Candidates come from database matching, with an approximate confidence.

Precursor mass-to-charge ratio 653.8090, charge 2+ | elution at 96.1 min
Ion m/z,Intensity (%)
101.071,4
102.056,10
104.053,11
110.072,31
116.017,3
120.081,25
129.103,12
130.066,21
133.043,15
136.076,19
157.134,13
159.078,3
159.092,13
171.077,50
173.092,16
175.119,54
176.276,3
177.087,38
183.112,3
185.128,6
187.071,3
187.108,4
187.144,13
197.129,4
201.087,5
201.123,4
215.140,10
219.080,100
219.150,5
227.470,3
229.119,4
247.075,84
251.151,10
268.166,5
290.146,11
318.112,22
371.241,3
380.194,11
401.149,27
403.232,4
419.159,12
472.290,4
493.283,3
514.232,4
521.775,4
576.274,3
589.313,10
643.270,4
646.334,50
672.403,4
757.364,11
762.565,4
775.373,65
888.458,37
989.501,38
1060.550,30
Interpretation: DMATIEGWLDR
Reliability: 99%
Close rivals: n/a
PTMs: none | Precursor mass error: +0.8 ppm | Intensity explained: 68% | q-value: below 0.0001 | Protein: 1-(5-phosphoribosyl)-5-[(5-phosphoribosylamino)methylideneamino] imidazole-4-carboxamide isomerase (hisA, A1B387) | Species: Paracoccus denitrificans | Residues the ladder does not order: D1-M2
Peak annotations:
* 175.119 = y1
* 290.146 = y2
* 403.232 = y3
* 589.313 = y4
* 646.334 = y5
* 775.373 = y6
* 888.458 = y7
* 989.501 = y8
* 1060.550 = y9
* 247.075 = b2
* 318.112 = b3
* 419.159 = b4
* 757.364 = y6-H2O
* 521.775 = y9-H2O++
* 401.149 = b4-H2O
* 514.232 = b5-H2O
* 643.270 = b6-H2O
* 219.080 = a2
* 159.078 = int. EG-CO
* 173.092 = int. AT
* 187.071 = int. EG
* 187.144 = int. TI-CO
* 197.129 = int. TI-H2O
* 201.123 = int. LD-CO
* 215.140 = int. TI
* 229.119 = int. LD
* 102.056 = Imm-E
* 104.053 = Imm-M
* 159.092 = Imm-W

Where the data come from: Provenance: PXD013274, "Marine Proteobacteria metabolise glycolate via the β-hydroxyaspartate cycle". Material from Paracoccus denitrificans PD1222 was analysed. The sample: strain: PD1222; material: cells; time: mid-exponential phase; extract: SDS lysate, tryptic peptides (SP3). Proteins were subjected to digestion with trypsin. Instrument for these spectra: Q Exactive.